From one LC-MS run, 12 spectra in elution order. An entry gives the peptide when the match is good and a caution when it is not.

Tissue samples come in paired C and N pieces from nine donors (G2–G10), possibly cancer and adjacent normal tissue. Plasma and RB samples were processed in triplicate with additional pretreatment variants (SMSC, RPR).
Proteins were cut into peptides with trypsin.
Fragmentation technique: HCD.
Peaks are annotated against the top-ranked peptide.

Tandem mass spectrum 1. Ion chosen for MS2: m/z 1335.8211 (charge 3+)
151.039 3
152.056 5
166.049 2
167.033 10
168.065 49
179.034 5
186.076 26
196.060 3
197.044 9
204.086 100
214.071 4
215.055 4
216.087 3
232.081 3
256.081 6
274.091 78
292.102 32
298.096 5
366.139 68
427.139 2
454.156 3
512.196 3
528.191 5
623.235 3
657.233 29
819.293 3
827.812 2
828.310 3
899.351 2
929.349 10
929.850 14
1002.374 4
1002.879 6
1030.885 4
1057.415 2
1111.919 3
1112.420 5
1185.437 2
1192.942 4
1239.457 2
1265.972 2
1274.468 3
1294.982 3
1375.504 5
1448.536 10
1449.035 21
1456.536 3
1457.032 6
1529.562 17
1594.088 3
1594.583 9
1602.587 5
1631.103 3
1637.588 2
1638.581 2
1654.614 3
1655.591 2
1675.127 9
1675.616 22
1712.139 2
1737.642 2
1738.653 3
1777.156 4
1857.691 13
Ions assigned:
623.235 y(5)
899.351 y(7) +FE
1057.415 y(9) +GT
298.096 b(2) +C[Carbamidomethyl]H
427.139 b(3) +E
214.071 b(3)++
168.065 HexNAc-2H2O
186.076 HexNAc-H2O
204.086 HexNAc
274.091 NeuAc-H2O
292.102 NeuAc
366.139 HexHexNAc
512.196 HexHexNAcFuc
528.191 Hex2HexNAc
657.233 HexHexNAcNeuAc
827.812 Y0++
929.349 Y1++
1002.374 Y1+Fuc++
1030.885 Y2++
1111.919 Y3++
1192.942 Y4++
1654.614 Y0
1857.691 Y1
828.310 Y0++ isotope
929.850 Y1++ isotope
1002.879 Y1+Fuc++ isotope
1112.420 Y3++ isotope
Sequence: C[Carbamidomethyl]HEGN[Glycan:HexNAc4Hex5Fuc1NeuAc2]GTFEC[Carbamidomethyl]GAC[Carbamidomethyl]R - probable, 90%
Calculated mass: 4004.4386 Da | Residues whose order the peaks leave open: C1-H2, G4-N5, G6-T7, F8-E9, C10-R14

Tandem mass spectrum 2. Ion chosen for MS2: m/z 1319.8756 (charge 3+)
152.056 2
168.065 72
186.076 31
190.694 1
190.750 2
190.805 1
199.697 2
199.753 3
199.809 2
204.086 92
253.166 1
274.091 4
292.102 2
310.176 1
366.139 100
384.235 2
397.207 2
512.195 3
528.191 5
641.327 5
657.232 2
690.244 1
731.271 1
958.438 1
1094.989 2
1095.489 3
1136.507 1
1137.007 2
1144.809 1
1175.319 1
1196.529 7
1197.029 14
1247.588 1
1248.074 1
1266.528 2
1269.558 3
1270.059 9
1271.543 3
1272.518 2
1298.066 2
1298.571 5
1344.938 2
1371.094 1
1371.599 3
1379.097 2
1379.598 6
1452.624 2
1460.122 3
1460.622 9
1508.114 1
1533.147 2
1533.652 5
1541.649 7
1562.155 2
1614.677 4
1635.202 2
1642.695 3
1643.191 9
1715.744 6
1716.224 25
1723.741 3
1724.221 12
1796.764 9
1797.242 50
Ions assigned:
310.176 y(2) +YK
397.207 y(3) +S
384.235 b(3) +LRN
958.438 b(8)
253.166 b(2)-NH3
168.065 HexNAc-2H2O
186.076 HexNAc-H2O
204.086 HexNAc
366.139 HexHexNAc
512.195 HexHexNAcFuc
528.191 Hex2HexNAc
1094.989 Y0++
1196.529 Y1++
1269.558 Y1+Fuc++
1298.066 Y2++
1371.094 Y2+Fuc++
1379.097 Y3++
1460.122 Y4++
1095.489 Y0++ isotope
1197.029 Y1++ isotope
1371.599 Y2+Fuc++ isotope
1379.598 Y3++ isotope
1460.622 Y4++ isotope
Sequence: LRNPC[Carbamidomethyl]TSEQNC[Carbamidomethyl]TSPFSYK plus an N-glycan near 1769 Da; its composition is open - probable, 90%

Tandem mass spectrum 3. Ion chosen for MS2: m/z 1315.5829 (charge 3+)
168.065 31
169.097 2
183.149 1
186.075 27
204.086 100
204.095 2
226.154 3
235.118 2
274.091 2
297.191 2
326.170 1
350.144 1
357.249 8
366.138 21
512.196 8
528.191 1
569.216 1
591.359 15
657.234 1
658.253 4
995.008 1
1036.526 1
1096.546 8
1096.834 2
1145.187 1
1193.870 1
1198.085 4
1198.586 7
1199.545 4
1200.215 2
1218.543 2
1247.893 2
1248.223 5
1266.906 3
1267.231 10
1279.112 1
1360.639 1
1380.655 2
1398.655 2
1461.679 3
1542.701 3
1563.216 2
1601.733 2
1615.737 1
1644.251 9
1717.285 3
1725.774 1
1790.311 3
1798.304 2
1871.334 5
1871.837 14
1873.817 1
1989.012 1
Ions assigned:
357.249 y(3) +PIK
591.359 y(5) +PH
169.097 b(2) +AP
297.191 b(3) +K
1398.655 b(13)
1615.737 b(15)-NH3
168.065 HexNAc-2H2O
186.075 HexNAc-H2O
204.086 HexNAc
366.138 HexHexNAc
512.196 HexHexNAcFuc
528.191 Hex2HexNAc
995.008 Y0++
1096.546 Y1++
1198.085 Y2++
1279.112 Y3++
1989.012 Y0
226.154 int. PK
235.118 int. PH
326.170 int. PVE
350.144 int. DPH
1198.586 Y2++ isotope
Sequence: APKPVEMVENSTDPHPIK plus an N-glycan near 1956 Da; its composition is open - probable, 90%

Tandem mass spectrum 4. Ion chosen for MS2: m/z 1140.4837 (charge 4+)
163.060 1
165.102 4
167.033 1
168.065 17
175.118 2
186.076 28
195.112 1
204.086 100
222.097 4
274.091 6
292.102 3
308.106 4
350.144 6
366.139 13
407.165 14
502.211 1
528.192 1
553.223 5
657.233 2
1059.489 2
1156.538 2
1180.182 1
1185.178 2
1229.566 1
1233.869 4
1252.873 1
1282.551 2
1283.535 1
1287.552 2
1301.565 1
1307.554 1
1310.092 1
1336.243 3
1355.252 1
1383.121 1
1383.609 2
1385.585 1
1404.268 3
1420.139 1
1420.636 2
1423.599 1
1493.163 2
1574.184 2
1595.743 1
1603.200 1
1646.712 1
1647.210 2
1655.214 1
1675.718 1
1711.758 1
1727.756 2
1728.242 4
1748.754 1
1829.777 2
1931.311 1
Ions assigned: nothing assigned
Sequence: not identified

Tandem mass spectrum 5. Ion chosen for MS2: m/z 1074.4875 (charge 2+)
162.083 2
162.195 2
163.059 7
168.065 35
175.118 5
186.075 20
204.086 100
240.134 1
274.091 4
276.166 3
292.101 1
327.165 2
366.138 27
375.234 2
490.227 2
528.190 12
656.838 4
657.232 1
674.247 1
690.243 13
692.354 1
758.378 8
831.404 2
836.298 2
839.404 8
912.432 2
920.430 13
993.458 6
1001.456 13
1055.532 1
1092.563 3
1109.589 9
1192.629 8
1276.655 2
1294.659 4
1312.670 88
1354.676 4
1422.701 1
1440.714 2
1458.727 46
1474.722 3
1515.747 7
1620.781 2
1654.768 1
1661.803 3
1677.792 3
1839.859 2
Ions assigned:
175.118 y(1) +R
276.166 y(2) +T
375.234 y(3) +V
240.134 b(3)-H2O
327.165 b(4)-H2O
490.227 b(5)-H2O
168.065 HexNAc-2H2O
186.075 HexNAc-H2O
204.086 HexNAc
366.138 HexHexNAc
528.190 Hex2HexNAc
656.838 Y1++
758.378 Y2++
831.404 Y2+Fuc++
839.404 Y3++
920.430 Y4++
1001.456 Y5++
1109.589 Y0
1312.670 Y1
1458.727 Y1+Fuc
1515.747 Y2
1661.803 Y2+Fuc
1677.792 Y3
1839.859 Y4
Sequence: GSLSYLNVTR plus an N-glycan near 1038 Da; its composition is open - probable, 90%

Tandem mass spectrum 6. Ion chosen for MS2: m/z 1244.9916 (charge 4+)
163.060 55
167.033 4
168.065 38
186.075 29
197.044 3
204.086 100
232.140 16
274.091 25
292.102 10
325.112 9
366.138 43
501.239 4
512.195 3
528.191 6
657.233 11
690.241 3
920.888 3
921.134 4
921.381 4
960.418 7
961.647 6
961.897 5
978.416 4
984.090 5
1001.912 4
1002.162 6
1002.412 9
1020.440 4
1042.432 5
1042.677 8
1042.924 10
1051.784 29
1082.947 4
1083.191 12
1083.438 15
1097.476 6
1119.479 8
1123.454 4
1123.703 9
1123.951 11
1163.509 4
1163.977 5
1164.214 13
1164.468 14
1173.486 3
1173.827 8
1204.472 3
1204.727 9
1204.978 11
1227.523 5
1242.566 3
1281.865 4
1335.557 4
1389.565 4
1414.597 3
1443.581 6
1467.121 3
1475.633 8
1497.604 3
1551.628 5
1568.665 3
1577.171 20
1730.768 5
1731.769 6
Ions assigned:
232.140 y(2) +GR
501.239 y(5) +GPD
960.418 y(9)
1097.476 y(10) +H
1414.597 y(12) +WM
168.065 HexNAc-2H2O
186.075 HexNAc-H2O
204.086 HexNAc
366.138 HexHexNAc
528.191 Hex2HexNAc
920.888 Y4++++
984.090 Y0+++
1051.784 Y1+++
1173.486 Y3+++
1475.633 Y0++
1577.171 Y1++
921.134 Y4++++ isotope
921.381 Y4++++ 2nd isotope
1173.827 Y3+++ isotope
Sequence: GYYNQSEAGSHTLQWMHGC[Carbamidomethyl]ELGPDGR, glycosylated (about 2027 Da of glycan, composition uncertain) - probable, 90%

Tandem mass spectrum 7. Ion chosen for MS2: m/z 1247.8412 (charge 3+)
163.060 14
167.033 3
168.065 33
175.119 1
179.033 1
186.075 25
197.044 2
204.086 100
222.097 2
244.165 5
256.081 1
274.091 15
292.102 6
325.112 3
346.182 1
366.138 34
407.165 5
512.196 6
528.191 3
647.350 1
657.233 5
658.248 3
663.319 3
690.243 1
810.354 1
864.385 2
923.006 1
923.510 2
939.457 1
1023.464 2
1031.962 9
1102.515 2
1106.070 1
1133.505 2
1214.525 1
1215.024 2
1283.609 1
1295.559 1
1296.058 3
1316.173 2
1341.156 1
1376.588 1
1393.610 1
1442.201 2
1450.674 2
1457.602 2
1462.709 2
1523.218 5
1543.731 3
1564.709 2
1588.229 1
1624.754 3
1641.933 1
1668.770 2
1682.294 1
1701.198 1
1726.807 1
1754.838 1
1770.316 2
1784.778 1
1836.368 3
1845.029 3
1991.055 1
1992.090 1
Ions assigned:
647.350 y(5)
939.457 y(7) +YE
1102.515 y(8) +Y
168.065 HexNAc-2H2O
186.075 HexNAc-H2O
204.086 HexNAc
274.091 NeuAc-H2O
292.102 NeuAc
366.138 HexHexNAc
512.196 HexHexNAcFuc
528.191 Hex2HexNAc
657.233 HexHexNAcNeuAc
1031.962 Y1++
1133.505 Y2++
1214.525 Y3++
1295.559 Y4++
1376.588 Y5++
1215.024 Y3++ isotope
1296.058 Y4++ isotope
Sequence: QDNETGIYYETWNVK carrying about 1882 Da of N-glycan of unsettled composition - probable, 90%

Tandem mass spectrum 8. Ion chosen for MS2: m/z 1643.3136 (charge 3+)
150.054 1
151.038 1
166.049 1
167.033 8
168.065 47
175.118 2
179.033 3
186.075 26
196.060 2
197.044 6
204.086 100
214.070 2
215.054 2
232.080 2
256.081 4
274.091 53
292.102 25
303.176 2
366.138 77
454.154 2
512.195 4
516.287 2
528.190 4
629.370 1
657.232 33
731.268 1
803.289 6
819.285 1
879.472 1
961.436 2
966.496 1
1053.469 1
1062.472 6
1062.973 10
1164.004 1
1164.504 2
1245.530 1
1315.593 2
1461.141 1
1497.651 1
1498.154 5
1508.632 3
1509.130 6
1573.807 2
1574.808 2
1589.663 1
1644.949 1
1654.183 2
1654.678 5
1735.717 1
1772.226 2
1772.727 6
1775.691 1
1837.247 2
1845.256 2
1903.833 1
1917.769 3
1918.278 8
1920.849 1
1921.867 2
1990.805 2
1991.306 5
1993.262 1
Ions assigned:
175.118 y(1) +R
303.176 y(2) +Q
516.287 y(4) +NV
629.370 y(5) +L
879.472 y(7) +SY
966.496 y(8) +S
168.065 HexNAc-2H2O
186.075 HexNAc-H2O
204.086 HexNAc
274.091 NeuAc-H2O
292.102 NeuAc
366.138 HexHexNAc
512.195 HexHexNAcFuc
528.190 Hex2HexNAc
657.232 HexHexNAcNeuAc
1062.472 Y1++
1164.004 Y2++
1920.849 Y0
1062.973 Y1++ isotope
1164.504 Y2++ isotope
1921.867 Y0 isotope
Sequence: QNQC[Carbamidomethyl]FYNSSYLNVQR + an N-glycan of composition HexNAc5Hex6Fuc1NeuAc3 (+3007.058 Da) (site open) - probable, 90%

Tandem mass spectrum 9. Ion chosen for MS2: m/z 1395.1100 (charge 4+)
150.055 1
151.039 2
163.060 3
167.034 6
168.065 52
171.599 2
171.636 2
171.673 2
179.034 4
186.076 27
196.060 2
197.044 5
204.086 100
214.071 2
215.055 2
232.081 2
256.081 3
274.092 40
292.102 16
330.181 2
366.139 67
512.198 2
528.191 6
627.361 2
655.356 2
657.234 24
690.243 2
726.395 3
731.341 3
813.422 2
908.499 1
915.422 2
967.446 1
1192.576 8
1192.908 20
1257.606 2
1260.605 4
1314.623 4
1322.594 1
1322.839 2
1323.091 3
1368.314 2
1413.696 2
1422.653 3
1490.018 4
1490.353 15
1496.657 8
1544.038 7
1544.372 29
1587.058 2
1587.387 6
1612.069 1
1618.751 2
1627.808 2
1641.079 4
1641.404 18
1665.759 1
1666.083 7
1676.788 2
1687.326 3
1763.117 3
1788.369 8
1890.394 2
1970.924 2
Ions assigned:
731.341 y(6)
915.422 y(8) +PS
1257.606 y(10) +WR
1413.696 y(12) +GV
1627.808 y(14) +TI
655.356 b(6)
726.395 b(7) +A
813.422 b(8) +S
330.181 b(3)-H2O
908.499 b(9)-H2O
627.361 a(6)
168.065 HexNAc-2H2O
186.076 HexNAc-H2O
204.086 HexNAc
274.092 NeuAc-H2O
292.102 NeuAc
366.139 HexHexNAc
528.191 Hex2HexNAc
657.234 HexHexNAcNeuAc
1192.576 Y1+++
1368.314 Y4+++
1788.369 Y1++
1970.924 Y3++
1192.908 Y1+++ isotope
Sequence: FSLLGHASISC[Carbamidomethyl]TVENETIGVWRPSPPTC[Carbamidomethyl]EK plus an N-glycan near 2205 Da; its composition is open - probable, 90%

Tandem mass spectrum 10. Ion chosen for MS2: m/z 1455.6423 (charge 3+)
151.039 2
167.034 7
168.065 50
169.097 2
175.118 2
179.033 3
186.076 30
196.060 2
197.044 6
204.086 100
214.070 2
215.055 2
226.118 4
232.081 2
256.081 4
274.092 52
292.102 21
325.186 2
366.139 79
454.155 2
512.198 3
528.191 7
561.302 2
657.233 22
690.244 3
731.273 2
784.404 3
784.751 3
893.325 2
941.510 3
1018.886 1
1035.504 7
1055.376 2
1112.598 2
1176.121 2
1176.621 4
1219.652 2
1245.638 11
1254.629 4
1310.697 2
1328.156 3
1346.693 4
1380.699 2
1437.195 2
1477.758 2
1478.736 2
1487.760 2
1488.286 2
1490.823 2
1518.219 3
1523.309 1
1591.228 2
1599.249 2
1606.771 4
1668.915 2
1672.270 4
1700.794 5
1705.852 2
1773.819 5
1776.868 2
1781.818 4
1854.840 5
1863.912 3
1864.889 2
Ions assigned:
175.118 y(1) +R
1035.504 y(8)
1245.638 y(10) +PL
1346.693 y(11) +T
1477.758 y(12) +M
1606.771 y(13) +E
1705.852 y(14) +V
1776.868 y(15) +A
1863.912 y(16) +S
168.065 HexNAc-2H2O
186.076 HexNAc-H2O
204.086 HexNAc
274.092 NeuAc-H2O
292.102 NeuAc
366.139 HexHexNAc
512.198 HexHexNAcFuc
528.191 Hex2HexNAc
657.233 HexHexNAcNeuAc
1254.629 Y1++
1437.195 Y3++
1518.219 Y4++
1599.249 Y5++
Sequence: ITN[Glycan:HexNAc4Hex5Fuc1NeuAc1]ISAVEMTPLPTC[Carbamidomethyl]LQFNR - probable, 90%
Calculated mass: 4363.8956 Da | Residues whose order the peaks leave open: I1-I4, P11-L12, P13-N19

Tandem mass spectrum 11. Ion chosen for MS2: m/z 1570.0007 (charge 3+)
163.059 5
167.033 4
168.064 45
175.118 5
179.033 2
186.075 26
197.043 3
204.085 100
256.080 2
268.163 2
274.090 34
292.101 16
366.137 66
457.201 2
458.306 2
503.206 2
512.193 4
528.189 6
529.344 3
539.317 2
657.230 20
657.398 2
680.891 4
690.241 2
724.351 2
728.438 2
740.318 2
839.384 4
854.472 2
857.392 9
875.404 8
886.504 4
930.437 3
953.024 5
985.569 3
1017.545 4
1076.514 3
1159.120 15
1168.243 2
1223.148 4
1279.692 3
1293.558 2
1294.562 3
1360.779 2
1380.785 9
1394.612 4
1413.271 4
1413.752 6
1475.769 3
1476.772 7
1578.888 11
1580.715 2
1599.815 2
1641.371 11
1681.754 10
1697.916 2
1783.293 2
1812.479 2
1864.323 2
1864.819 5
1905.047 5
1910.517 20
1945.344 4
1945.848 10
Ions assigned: nothing assigned
Sequence: no reliable match

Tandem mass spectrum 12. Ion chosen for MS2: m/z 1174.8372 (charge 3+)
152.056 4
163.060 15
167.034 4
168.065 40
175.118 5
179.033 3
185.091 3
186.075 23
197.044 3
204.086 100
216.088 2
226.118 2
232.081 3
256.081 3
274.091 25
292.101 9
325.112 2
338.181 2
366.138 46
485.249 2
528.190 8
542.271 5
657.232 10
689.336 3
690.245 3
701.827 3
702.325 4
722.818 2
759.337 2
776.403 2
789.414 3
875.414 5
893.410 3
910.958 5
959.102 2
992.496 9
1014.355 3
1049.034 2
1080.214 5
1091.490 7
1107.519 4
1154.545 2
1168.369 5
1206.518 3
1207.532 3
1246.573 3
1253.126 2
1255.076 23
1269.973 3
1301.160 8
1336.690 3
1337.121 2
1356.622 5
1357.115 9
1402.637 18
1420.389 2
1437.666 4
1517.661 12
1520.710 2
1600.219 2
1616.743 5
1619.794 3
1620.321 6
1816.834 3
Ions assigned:
175.118 y(1) +R
338.181 y(2) +Y
485.249 y(3) +F
542.271 y(4) +G
689.336 y(5) +F
875.414 y(6) +W
1091.490 y(8) +SE
1206.518 y(9) +D
1402.637 y(11) +PV
701.827 y(11)++
1517.661 y(12) +D
759.337 y(12)++
1616.743 y(13) +V
1816.834 y(15) +SI
789.414 b(7)
168.065 HexNAc-2H2O
186.075 HexNAc-H2O
204.086 HexNAc
366.138 HexHexNAc
528.190 Hex2HexNAc
1255.076 Y1++
1356.622 Y2++
702.325 y(11)++ isotope
1207.532 y(9) isotope
1357.115 Y2++ isotope
Sequence: FLNDSIVDPVDSEWFGFYR, glycosylated (about 1216 Da of glycan, composition uncertain) - probable, 90%